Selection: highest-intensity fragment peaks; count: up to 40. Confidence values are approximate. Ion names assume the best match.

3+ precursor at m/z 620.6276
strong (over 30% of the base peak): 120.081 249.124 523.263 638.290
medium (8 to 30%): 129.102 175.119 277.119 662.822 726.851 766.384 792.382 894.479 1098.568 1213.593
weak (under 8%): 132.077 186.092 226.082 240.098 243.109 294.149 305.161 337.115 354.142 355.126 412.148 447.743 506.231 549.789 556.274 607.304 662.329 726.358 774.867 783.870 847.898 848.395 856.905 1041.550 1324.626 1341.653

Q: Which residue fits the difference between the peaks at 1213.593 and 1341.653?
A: The residue matching the gap of 128.060 is glutamine (Q), residue mass 128.059.

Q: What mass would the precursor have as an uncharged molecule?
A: Neutral mass = 3 × (m/z − 1.00728) = 1858.861 Da.

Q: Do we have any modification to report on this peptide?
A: Yes, the following: deamidation on N11.

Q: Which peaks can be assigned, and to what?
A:
immonium F 120.08
y1 175.12
internal-NQ 243.11
a2 249.12
b2 277.12
y2-NH3 305.16
y7^2 447.74
y4-NH3 506.23
y4 523.26
y9^2 549.79
y10^2 607.30
y5 638.29
y11-H2O^2 662.33
y11-NH3^2 662.82
y12-H2O^2 726.36
y12-NH3^2 726.85
y6 766.38
y13-NH3^2 783.87
y13^2 792.38
y14-H2O^2 847.90
y14-NH3^2 848.40
y14^2 856.91
y7 894.48
y8 1041.55
y9 1098.57
y10 1213.59
y11-NH3 1324.63
y11 1341.65

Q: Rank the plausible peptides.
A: FENQQDGFKKN[+0.9840]SNFR
Assignment confidence: confident, 98%

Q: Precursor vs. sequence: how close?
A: The error is +0.6 ppm, given a calculated m/z of 620.6272.

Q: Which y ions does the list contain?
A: y1, y4, y5, y6, y7, y8, y9, y10, y11, y13 and y14.